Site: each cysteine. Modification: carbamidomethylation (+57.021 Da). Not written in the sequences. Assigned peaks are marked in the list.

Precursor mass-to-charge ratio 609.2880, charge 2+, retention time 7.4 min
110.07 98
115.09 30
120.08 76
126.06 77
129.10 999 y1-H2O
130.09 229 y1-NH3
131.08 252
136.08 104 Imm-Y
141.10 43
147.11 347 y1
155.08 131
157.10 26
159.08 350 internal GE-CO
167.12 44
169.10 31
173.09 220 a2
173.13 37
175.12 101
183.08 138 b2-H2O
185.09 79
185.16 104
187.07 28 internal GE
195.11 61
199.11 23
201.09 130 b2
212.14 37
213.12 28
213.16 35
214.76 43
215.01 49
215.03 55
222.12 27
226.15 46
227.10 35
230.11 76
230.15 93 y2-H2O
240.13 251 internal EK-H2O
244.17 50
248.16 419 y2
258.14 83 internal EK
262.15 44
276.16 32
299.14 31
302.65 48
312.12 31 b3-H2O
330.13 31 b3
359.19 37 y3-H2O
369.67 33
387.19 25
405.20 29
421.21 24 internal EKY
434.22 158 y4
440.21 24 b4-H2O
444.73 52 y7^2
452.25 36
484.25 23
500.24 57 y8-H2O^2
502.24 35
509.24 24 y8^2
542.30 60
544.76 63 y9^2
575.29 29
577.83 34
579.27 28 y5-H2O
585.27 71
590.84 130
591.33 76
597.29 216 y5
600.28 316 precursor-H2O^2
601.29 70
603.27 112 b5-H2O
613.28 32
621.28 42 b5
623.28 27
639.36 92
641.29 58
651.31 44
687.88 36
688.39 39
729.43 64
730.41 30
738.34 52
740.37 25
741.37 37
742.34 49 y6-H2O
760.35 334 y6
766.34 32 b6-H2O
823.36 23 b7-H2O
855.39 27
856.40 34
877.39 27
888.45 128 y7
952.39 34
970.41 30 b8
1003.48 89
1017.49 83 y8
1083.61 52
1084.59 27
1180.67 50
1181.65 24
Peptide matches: {"EAEKYYGETK": "firm"}
Modified residues: none
Formula: C54H80N12O20
Precursor error: +0.2 ppm
Bonds covered: 8 of 9
Observed mass: 1216.561 Da

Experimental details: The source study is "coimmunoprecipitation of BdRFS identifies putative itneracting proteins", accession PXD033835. Sample: Brachypodium distachyon. The sample: material: leaf; health: healthy; extract: co-immunoprecipitation eluate, in-gel trypsin digest. Digest: trypsin. Peptides were fragmented with HCD and the spectra were recorded on Q Exactive HF.